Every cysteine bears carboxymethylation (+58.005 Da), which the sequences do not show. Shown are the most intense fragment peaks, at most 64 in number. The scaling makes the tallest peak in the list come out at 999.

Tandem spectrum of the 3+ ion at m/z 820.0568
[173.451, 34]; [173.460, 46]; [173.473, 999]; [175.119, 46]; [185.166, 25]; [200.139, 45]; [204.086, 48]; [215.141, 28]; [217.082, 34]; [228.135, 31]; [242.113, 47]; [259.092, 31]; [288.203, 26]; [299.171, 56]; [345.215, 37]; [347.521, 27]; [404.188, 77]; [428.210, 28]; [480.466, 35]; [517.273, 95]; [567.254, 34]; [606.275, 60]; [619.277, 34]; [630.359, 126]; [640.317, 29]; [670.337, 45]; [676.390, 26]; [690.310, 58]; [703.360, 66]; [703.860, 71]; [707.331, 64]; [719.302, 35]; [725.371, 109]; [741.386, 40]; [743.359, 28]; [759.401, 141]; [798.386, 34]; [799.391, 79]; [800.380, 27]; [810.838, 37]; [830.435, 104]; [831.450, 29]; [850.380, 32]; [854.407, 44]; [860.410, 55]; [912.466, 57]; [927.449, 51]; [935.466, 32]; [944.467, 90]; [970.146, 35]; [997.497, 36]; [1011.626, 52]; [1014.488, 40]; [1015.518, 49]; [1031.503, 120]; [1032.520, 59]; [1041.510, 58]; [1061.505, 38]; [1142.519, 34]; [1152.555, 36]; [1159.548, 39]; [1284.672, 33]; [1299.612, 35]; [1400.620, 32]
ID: LGQLEEELEEEQSNAELLNDR [99%]
Modifications: none | Chemical formula: C101H164N28O43 | Theoretical neutral mass: 2457.1507 Da | Precursor mass error: -0.9 ppm | Matched intensity: 33% | Cleavages seen: 14 of 20 | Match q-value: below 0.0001 | Neutral mass: 2457.149 Da | Stretches of unproven order: L1-Q3, L4-E6, N19-D20
Peak identities:
y1+	175.119
b3+	299.171
y3+	404.188
y4+	517.273
y5+	630.359
b6+	670.337
y6-H2O+	741.386
y6+	759.401
b7+	799.391
y7+	830.435
b8+	912.466
y8-NH3+	927.449
y8+	944.467
y9-NH3+	1014.488
y9+	1031.503
b9+	1041.510
b10-H2O+	1152.555
y10+	1159.548
b11+	1299.612
y12-NH3+	1400.620

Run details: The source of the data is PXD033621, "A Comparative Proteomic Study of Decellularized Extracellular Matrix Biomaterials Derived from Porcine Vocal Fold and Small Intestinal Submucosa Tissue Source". The sample originates from Sus scrofa. The sample: material: vocal fold; treatment: native (not decellularized). For digestion, trypsin was used. The measurements were made on Orbitrap Fusion.